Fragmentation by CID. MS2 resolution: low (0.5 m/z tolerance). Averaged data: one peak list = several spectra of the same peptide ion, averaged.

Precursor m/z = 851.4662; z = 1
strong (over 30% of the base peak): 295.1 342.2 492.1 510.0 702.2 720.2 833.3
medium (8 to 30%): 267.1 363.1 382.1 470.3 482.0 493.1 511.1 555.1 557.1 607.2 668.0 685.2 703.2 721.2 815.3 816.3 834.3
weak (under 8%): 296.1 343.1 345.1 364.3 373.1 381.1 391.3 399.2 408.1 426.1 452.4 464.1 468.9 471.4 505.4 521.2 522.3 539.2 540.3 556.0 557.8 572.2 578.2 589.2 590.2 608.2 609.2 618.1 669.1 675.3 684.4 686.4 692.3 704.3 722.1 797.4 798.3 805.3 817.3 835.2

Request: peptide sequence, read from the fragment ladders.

The precursor sits at m/z 851.4662 with charge 1+, so the neutral mass is 850.459 Da.

Starting from water plus a proton (19.018), the y series reads from the C-terminus:
y(n) 342.2: +323.2 = perhaps H + W (order unknown)
y(n) 470.3: +128.1 = K/Q
y(n) 557.1: +86.8 = S
From the last y ion to the whole peptide (MH+): 294.4 = perhaps F + F, or F + M(+15.99), or M + Y, or M(+15.99) + M(+15.99) (order unknown)

Reading from the N-terminal end, the b series starts at a proton (1.007):
b2 295.1: +294.1 = perhaps F + F, or F + M(+15.99), or M + Y, or M(+15.99) + M(+15.99) (order unknown)
b3 382.1: +87.0 = S
b4 510.0: +127.9 = K/Q
b5 607.2: +97.2 = P
b6 720.2: +113.0 = L/I
Final b -> MH+ less water: 113.3 = L/I

What the steps support is <gap 294.1>S(K/Q)PLL; they leave the rest open. Any L could be I.

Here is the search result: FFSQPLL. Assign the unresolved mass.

The gap of 294.1 is FF, calculated 294.137.
Calculated mass 850.459 Da; observed 850.459 Da.

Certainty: 99%
Peak annotations:
267.1	a2
295.1	b2
342.2	y3
382.1	b3
470.3	y4
471.4	y4 isotope
492.1	b4-H2O
493.1	b4-H2O isotope
510.0	b4
511.1	b4 isotope
557.1	y5
607.2	b5
608.2	b5 isotope
702.2	b6-H2O
703.2	b6-H2O isotope
720.2	b6
721.2	b6 isotope
833.3	parent-H2O